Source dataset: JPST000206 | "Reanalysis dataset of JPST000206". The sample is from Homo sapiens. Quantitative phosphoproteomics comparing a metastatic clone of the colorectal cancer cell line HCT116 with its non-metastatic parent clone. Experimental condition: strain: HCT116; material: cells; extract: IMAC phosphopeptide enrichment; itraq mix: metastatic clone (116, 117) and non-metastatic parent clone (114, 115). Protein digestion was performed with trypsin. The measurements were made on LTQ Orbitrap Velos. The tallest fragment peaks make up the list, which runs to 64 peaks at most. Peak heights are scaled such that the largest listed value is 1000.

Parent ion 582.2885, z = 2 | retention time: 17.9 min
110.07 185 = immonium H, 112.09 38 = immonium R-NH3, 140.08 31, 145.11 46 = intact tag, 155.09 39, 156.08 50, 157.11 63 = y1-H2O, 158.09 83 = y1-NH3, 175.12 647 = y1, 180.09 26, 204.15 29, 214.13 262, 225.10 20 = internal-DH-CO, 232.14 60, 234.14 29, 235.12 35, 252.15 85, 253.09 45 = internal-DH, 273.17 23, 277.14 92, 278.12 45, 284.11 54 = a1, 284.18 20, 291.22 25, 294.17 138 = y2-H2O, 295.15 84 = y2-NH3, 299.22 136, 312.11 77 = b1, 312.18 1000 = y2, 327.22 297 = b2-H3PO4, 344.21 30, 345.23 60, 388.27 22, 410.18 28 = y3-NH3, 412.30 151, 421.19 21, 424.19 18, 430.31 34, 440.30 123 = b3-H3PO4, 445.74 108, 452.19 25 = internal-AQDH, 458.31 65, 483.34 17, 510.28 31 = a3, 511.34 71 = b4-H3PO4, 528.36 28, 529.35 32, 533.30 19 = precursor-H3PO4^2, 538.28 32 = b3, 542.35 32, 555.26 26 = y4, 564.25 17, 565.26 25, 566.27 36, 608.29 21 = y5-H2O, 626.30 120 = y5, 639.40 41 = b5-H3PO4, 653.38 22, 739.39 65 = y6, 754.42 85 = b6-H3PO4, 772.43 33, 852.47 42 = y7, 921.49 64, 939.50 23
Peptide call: (+144.10)-S(+79.97)LIAQDHR
Estimated confidence: 0.99
Other possibilities: none
Monoisotopic mass: 1162.5618 Da; Mass error: +0.6 ppm; Share of listed intensity explained: 66%; Cleavages seen: 6 of 7; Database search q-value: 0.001; Organism: Homo sapiens; Order taken from the database: Q5-D6